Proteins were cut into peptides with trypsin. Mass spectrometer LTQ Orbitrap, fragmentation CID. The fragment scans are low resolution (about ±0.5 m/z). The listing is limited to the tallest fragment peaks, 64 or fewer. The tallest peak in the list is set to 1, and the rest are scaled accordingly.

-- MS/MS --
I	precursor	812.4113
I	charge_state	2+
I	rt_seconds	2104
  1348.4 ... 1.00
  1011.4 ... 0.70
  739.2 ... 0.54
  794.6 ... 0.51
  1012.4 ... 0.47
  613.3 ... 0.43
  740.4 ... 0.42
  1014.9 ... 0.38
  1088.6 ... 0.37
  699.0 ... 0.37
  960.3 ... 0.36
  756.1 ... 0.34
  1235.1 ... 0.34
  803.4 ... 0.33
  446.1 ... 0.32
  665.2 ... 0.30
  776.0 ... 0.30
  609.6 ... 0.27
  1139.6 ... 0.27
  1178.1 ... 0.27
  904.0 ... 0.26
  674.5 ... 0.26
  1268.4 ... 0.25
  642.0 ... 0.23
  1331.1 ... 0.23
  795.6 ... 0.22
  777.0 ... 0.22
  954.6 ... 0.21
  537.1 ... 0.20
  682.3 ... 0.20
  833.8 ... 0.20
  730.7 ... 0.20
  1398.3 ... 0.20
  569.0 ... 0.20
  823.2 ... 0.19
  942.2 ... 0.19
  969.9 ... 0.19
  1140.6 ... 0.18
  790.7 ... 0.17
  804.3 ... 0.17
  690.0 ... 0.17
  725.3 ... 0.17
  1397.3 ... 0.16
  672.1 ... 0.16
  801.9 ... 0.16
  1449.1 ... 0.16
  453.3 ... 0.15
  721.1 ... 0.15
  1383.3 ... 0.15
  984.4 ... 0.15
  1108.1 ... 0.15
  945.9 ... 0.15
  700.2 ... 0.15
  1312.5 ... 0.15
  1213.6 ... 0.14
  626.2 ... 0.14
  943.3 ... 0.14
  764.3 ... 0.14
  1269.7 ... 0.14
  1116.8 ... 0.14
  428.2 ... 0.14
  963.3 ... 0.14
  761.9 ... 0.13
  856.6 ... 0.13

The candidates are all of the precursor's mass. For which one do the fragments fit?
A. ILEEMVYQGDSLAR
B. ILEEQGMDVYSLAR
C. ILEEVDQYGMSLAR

B fits best.

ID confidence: high, 99%
Peak labels:
mz,ion
428.2,y4-H2O
446.1,y4
613.3,b5
756.1,y13^2
803.4,precursor-H2O^2
823.2,y7
954.6,y8
1011.4,y9
1012.4,y9 isotope
1139.6,y10
1140.6,y10 isotope
1268.4,y11